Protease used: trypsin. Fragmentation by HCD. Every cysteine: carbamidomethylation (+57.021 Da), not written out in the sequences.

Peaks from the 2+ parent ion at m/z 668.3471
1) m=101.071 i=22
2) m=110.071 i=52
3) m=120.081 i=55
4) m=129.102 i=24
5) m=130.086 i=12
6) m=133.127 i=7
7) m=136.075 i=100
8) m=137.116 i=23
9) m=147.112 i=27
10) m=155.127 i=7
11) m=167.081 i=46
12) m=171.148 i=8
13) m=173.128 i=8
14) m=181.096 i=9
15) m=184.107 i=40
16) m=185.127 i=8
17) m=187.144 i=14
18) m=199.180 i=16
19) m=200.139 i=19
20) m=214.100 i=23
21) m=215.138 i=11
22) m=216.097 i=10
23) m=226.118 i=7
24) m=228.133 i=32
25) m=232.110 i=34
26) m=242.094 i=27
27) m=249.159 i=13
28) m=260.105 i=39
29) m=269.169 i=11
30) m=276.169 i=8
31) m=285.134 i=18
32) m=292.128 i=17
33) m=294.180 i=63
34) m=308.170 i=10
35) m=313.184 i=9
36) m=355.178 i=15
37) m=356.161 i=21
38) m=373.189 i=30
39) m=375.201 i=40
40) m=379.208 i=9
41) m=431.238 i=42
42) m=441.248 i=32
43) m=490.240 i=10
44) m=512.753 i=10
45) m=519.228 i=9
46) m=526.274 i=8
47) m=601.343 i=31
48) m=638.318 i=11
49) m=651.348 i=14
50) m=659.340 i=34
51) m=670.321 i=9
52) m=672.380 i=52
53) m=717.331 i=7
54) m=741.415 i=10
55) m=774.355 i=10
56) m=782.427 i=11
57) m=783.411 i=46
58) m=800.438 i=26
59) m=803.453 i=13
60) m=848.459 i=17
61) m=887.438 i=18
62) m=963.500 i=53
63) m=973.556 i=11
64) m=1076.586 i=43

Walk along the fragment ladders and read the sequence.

Since the precursor at m/z 668.3471 has charge 2+, its neutral mass is 1334.680 Da.

The y-ion series, read from the C-terminus, with a start of 19.018 (water plus a proton):
y1 147.112: +128.094 = K
y2 294.180: +147.068 = F
y3 431.238: +137.058 = H
y5 601.343: +170.105 = a gap (could be A + V, or G + L/I, in either order)
y6 672.380: +71.037 = A
y7 800.438: +128.058 = Q
y8 963.500: +163.062 = Y
y9 1076.586: +113.086 = L/I
Step from the final y ion to the whole peptide (MH+): 259.10 = a gap (could be C(+57.02) + V, or M + Q, in either order)

b ions in order from the N-terminus, measured from a proton (1.007):
b2 260.105: +259.098 = a gap (could be C(+57.02) + V, or M + Q, in either order)
b3 373.189: +113.084 = L/I

That gives (259.098 Da)LYQA(170.105 Da)HFK; these steps do not settle the rest. Each L may be isoleucine.

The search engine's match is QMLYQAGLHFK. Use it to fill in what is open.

The gap of 259.098 is QM, calculated 259.099.
The gap of 170.105 is GL, calculated 170.106.
The peptide's calculated mass is 1334.681 Da.

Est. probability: 99%
Peak labels: 101.07 (a1), 110.07 (immonium H), 120.08 (immonium F), 129.10 (y1-H2O), 130.09 (y1-NH3), 136.08 (immonium Y), 147.11 (y1), 232.11 (a2), 242.09 (b2-H2O), 260.11 (b2), 276.17 (y2-H2O), 285.13 (internal-HF), 292.13 (internal-YQ), 294.18 (y2), 308.17 (internal-GLH), 355.18 (b3-H2O), 356.16 (b3-NH3), 373.19 (b3), 379.21 (internal-AGLH), 431.24 (y3), 512.75 (b9-H2O^2+), 519.23 (b4-NH3), 601.34 (y5), 659.34 (p-H2O^2+), 672.38 (y6), 717.33 (b6-H2O), 774.36 (b7-H2O), 783.41 (y7-NH3), 800.44 (y7), 887.44 (b8-H2O), 963.50 (y8), 1076.59 (y9)